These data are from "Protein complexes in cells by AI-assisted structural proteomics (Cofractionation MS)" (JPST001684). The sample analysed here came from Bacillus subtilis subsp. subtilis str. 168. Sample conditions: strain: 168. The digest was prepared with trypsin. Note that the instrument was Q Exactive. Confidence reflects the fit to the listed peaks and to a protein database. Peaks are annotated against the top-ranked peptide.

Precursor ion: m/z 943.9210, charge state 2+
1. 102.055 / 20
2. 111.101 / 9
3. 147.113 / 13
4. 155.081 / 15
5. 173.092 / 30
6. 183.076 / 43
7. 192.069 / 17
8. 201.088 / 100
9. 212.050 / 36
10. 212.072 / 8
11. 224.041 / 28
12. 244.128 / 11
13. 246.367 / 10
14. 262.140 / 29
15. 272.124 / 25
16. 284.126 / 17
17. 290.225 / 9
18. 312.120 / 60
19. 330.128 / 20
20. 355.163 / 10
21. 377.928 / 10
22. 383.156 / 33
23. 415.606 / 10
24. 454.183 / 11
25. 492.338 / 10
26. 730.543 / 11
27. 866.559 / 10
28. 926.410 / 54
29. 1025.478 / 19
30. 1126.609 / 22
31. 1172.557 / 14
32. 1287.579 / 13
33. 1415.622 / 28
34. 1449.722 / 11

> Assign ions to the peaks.
y1 147.113
y2 262.140
y8 926.410
y9 1025.478
y10 1172.557
y11 1287.579
y13 1415.622
b2 201.088
b3 330.128
y2-H2O 244.128
b2-H2O 183.076
b3-H2O 312.120
b4-H2O 383.156
a1 102.055
a2 173.092
int(AEA) 272.124

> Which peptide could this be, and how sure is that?
EAEAAGADFVGDTDYIN(deam)K
Certainty: 98%

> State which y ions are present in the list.
y1, y2, y8, y9, y10, y11 and y13.

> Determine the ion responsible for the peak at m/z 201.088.
The ion at m/z 201.088 is b2, corresponding to the first 2 residues (EA), charge 1+.

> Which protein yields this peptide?
Large ribosomal subunit protein uL1 (rplA, Q06797), residues 86 to 103.

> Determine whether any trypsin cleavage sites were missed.
The peptide contains none.